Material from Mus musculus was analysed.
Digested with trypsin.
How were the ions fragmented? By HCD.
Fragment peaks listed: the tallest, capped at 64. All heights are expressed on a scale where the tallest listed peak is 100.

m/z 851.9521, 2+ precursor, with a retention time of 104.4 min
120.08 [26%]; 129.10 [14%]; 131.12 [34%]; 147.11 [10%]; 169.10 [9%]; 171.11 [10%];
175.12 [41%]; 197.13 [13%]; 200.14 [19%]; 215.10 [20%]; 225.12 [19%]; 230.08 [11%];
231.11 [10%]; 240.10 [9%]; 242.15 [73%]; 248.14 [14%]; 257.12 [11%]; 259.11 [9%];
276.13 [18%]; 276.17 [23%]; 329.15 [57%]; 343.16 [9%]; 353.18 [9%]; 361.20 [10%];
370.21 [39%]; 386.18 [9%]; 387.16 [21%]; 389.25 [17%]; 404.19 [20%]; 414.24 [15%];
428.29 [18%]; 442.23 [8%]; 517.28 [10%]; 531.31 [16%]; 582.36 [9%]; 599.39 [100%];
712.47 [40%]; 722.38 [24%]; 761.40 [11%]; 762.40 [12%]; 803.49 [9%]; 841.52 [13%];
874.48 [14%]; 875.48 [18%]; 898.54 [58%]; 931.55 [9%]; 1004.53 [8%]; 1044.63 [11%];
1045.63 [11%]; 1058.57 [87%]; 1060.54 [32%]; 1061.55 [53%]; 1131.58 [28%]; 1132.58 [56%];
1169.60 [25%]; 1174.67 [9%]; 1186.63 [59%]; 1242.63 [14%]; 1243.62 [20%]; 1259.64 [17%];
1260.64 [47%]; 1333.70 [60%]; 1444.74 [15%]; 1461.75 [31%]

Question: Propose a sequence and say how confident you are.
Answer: LQQFQC(cam)GELPLLTR
Probability: 99%

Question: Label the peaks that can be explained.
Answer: {"175.12": "y(1)", "276.17": "y(2)", "389.25": "y(3)", "599.39": "y(5)", "712.47": "y(6)", "841.52": "y(7)", "898.54": "y(8)", "1058.57": "y(9)", "1186.63": "y(10)", "1333.70": "y(11)", "1461.75": "y(12)", "242.15": "b(2)", "370.21": "b(3)", "517.28": "b(4)", "582.36": "y(5)-NH3", "1169.60": "y(10)-NH3", "1444.74": "y(12)-NH3", "722.38": "y(12)-H2O²⁺", "225.12": "b(2)-NH3", "353.18": "b(3)-NH3", "248.14": "internal-QF-CO", "257.12": "internal-QQ", "276.13": "internal-QF", "404.19": "internal-QQF", "120.08": "imm F"}
Looks chimeric with: VDNIQAGELTEGIWR (2+), giving b(2) 215.10, b(3) 329.15, y(2) 361.20, b(4) 442.23, y(4) 531.31, y(6) 761.40, y(7) 874.48, y(9) 1060.54, y(10) 1131.58, y(11) 1259.64